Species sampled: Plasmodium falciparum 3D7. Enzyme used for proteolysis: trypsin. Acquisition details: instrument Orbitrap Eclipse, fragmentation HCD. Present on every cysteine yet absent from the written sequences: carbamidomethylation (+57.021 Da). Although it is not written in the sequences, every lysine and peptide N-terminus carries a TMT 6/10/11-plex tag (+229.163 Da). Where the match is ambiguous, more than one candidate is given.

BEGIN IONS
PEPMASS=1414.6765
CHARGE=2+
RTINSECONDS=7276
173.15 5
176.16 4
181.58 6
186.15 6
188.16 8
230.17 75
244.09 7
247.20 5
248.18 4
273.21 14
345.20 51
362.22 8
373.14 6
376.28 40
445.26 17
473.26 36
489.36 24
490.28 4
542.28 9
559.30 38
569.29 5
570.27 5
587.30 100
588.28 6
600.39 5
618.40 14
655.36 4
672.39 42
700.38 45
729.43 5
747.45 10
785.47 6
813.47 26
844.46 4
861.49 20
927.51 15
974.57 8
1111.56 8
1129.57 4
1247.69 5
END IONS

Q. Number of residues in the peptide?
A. It contains 19 residues.

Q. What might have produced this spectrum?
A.
  DQNILNS(ph)DQEDCLINEELK | very strong

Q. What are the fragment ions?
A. b3 (587.30), intact tag (230.17), b1 (345.20), b4 (700.38), a4 (672.39), y1 (376.28), a3 (559.30), b2 (473.26), b5 (813.47), y2 (489.36), y5 (861.49), a2 (445.26), b6 (927.51), y3 (618.40), y4 (747.45), y6 (974.57), b8-H3PO4 (1111.56), internal-DQ (244.09), internal-DQE (373.14), a5 (785.47), y3-H2O (600.39), b3-H2O (569.29), b3-NH3 (570.27), y8 (1247.69), y4-H2O (729.43), y17-H3PO4^2 (1129.57), y5-NH3 (844.46)